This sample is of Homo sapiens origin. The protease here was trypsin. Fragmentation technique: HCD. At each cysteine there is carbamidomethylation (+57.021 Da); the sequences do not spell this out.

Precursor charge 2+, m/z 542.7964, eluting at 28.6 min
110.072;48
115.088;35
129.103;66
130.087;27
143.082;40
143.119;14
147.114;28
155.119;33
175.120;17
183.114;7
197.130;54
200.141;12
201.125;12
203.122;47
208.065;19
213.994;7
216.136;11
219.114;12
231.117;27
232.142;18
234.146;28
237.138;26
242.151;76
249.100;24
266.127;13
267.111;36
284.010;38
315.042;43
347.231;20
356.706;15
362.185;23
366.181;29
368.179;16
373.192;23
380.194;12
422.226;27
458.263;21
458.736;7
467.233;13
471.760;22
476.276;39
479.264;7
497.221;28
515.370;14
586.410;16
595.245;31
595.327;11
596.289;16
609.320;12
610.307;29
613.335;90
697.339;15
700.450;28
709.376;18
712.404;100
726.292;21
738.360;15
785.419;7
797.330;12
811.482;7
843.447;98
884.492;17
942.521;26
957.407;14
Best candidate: AAVMVHQ[Deamidated]LSK - confident, 99%
PTMs: deamidation on Q7
Molecular formula: C47H81N13O14S
Calculated monoisotopic mass: 1083.5747 Da
Mass error: +3.3 ppm
Share of listed intensity explained: 66%
Cleavages seen: 8 of 9
Protein: Catenin beta-1 (CTNNB1, P35222)
Protein positions: 171-180
Measured neutral mass: 1083.578 Da
Fragment annotation: y6 (712.404); y7 (843.447); y5 (613.335); b3 (242.151); y1-H2O (129.103); Imm-H (110.072); internal-VM-CO (203.122); b2 (143.082); y4 (476.276); internal-HQ[Deamidated] (267.111); a2 (115.088); internal-VHQ[Deamidated] (366.181); y1 (147.114); internal-MVHQ[Deamidated] (497.221); y2 (234.146); y1-NH3 (130.087); internal-VM (231.117); y7(2+) (422.226); internal-VH (237.138); y8 (942.521); b4 (373.192); y8(2+) (471.760); y4-H2O (458.263); y3 (347.231); internal-MVH (368.179); y6(2+) (356.706); b7 (738.360); b6 (609.320); internal-LS (201.125); internal-HQ[Deamidated]L (380.194); y2-H2O (216.136); y5-H2O (595.327); internal-VHQ[Deamidated]L (479.264); internal-LS-H2O (183.114)